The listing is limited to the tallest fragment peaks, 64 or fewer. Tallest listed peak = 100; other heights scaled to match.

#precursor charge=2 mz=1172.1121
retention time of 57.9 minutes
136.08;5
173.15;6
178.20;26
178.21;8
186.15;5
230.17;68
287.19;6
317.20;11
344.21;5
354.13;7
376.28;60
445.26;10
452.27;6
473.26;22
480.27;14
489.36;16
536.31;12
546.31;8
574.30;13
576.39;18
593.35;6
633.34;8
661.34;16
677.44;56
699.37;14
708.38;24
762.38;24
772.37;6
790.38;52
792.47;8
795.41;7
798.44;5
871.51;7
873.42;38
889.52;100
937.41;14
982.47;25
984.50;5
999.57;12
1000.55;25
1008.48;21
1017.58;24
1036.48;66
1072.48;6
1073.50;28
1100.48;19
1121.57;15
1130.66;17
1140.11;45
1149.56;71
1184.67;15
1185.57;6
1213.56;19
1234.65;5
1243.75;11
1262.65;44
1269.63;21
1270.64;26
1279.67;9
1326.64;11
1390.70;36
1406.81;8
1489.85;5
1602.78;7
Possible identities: {"(+229.16)-GGETSEM(+15.99)YLIQPDTSIK(+229.16)": 0.99}
Modifications: a TMT 6/10/11-plex tag on the N-terminus, oxidation on M7 and a TMT 6/10/11-plex tag on K17 | Precursor error: +0.6 ppm | Bonds covered: 16 of 16 | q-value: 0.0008 | Neutral mass: 2342.210 Da
Matched peaks: 136.08 is imm Y | 230.17 is intact tag | 287.19 is b1 | 344.21 is b2 | 376.28 is y1 | 445.26 is a3 | 473.26 is b3 | 489.36 is y2 | 546.31 is a4 | 574.30 is b4 | 576.39 is y3 | 633.34 is a5 | 661.34 is b5 | 677.44 is y4 | 762.38 is a6 | 772.37 is b6-H2O | 790.38 is b6 | 792.47 is y5 | 871.51 is y6-H2O | 873.42 is b7-CH4SO | 889.52 is y6 | 937.41 is b7 | 999.57 is y7-H2O | 1000.55 is y7-NH3 | 1017.58 is y7 | 1036.48 is b8-CH4SO | 1072.48 is a8 | 1100.48 is b8 | 1130.66 is y8 | 1140.11 is precursor-CH4SO++ | 1149.56 is b9-CH4SO | 1185.57 is a9 | 1213.56 is b9 | 1243.75 is y9 | 1262.65 is b10-CH4SO | 1326.64 is b10 | 1390.70 is b11-CH4SO | 1406.81 is y10 | 1489.85 is y11-CH4SO | 1602.78 is b13-CH4SO

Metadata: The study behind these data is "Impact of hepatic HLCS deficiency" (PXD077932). organism=Mus musculus. enzyme=trypsin. Measured on Orbitrap Fusion Lumos (HCD).